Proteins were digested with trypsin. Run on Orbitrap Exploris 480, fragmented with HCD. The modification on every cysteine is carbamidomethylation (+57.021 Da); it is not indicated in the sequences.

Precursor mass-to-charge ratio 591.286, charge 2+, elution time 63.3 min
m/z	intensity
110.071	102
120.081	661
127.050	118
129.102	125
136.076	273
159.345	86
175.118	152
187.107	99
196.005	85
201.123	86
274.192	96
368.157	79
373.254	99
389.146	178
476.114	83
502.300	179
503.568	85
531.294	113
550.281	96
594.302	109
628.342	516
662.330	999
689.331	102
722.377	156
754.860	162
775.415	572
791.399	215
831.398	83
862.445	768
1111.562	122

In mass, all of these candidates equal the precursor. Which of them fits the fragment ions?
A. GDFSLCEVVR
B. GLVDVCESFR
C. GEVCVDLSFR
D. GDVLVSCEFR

Choice A (GDFSLCEVVR). Matches (b and y ions) = 7 for A, 1 for B, 1 for C and 1 for D.

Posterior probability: 99%
Marked peaks: 175.118 -> y1, 274.192 -> y2, 373.254 -> y3, 502.300 -> y4, 662.330 -> y5, 775.415 -> y6, 862.445 -> y7, 389.146 -> b4-18, 201.123 -> int(SL), 120.081 -> imm. F